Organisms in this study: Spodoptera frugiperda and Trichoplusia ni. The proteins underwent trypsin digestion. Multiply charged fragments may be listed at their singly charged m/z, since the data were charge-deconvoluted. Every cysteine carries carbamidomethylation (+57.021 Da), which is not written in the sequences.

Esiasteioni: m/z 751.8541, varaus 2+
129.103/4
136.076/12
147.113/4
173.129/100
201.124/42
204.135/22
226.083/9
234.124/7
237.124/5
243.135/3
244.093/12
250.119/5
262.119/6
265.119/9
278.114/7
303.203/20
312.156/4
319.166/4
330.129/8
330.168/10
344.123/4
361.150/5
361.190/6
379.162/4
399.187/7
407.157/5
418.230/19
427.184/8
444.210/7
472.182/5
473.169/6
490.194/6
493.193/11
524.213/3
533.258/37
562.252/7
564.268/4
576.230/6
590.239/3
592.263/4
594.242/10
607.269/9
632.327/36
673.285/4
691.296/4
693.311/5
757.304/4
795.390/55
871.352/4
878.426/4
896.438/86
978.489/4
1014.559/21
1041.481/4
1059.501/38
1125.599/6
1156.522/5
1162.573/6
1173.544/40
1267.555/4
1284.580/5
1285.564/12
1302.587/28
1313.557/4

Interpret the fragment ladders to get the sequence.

The precursor's neutral mass is 1501.694 Da, given m/z 751.8541 and charge 2+.

Starting from water plus a proton (19.018), the y series reads from the C-terminus:
y1 147.113: +128.095 = K
y2 204.135: +57.022 = G
y3 303.203: +99.068 = V
y4 418.230: +115.027 = D
y5 533.258: +115.028 = D
y6 632.327: +99.069 = V
y7 795.390: +163.063 = Y
y8 896.438: +101.048 = T
y9 1059.501: +163.063 = Y
y10 1173.544: +114.043 = N
y11 1302.587: +129.043 = E
Last y ion to whole peptide (MH+): 200.11 = a gap (could be L/I + S, or T + V, in either order)

b series (read from the N-terminus; start 1.007, a proton):
b2 201.124: +200.117 = a gap (could be L/I + S, or T + V, in either order)
b3 330.168: +129.044 = E
b4 444.210: +114.042 = N
b5 607.269: +163.059 = Y

From these steps alone: [200.117 Da]ENYTYVDDVGK.

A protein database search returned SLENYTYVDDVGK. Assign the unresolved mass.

The gap of 200.117 is SL, calculated 200.116.
Calculated mass 1501.694 Da; observed 1501.694 Da.

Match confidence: 0.99
Fragment matches: {"173.129": "a2", "896.438": "y8", "795.390": "y7", "201.124": "b2", "1173.544": "y10", "1059.501": "y9", "533.258": "y5", "632.327": "y6", "1302.587": "y11", "204.135": "y2", "303.203": "y3", "418.230": "y4", "244.093": "internal-EN", "1285.564": "y11-NH3", "136.076": "imm Y", "493.193": "internal-YVDD", "330.168": "b3", "607.269": "b5", "226.083": "internal-EN-H2O", "265.119": "internal-YT", "427.184": "b4-NH3", "330.129": "internal-VDD", "444.210": "b4", "278.114": "internal-NY", "361.150": "internal-NYT-H2O", "237.124": "internal-YT-CO", "250.119": "internal-NY-CO", "1156.522": "y10-NH3", "407.157": "internal-ENY", "1284.580": "y11-H2O", "878.426": "y8-H2O", "129.103": "y1-H2O", "1041.481": "y9-H2O", "312.156": "b3-H2O", "379.162": "internal-NYT", "147.113": "y1", "691.296": "b6-NH3", "243.135": "internal-LE"}